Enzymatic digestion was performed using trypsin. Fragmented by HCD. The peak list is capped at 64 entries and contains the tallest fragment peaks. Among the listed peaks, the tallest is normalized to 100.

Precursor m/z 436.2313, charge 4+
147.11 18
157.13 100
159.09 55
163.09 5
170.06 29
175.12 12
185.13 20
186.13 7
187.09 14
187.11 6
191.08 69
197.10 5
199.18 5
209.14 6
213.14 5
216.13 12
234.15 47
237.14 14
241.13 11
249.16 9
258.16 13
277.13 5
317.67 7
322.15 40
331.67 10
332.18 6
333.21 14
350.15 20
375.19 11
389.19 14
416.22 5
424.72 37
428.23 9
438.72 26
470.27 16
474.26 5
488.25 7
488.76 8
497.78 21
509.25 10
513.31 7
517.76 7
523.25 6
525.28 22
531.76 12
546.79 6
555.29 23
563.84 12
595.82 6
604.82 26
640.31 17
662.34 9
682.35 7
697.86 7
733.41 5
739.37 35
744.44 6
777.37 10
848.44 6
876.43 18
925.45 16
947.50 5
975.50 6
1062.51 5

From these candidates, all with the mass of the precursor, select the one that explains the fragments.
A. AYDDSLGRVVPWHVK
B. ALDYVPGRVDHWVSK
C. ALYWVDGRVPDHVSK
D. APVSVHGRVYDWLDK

Option C: ALYWVDGRVPDHVSK.

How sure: almost certain
Fragment assignments: 147.11 (y1 +K) | 234.15 (y2 +S) | 333.21 (y3 +V) | 470.27 (y4 +H) | 682.35 (y6 +PD) | 497.78 (y9^2 +GRV) | 555.29 (y10^2 +D) | 604.82 (y11^2 +V) | 697.86 (y12^2 +W) | 185.13 (b2 +AL) | 216.13 (y2-H2O) | 488.76 (y9-H2O^2) | 595.82 (y11-H2O^2) | 157.13 (a2) | 350.15 (int. PDH) | 428.23 (int. VDGR) | 159.09 (immonium W)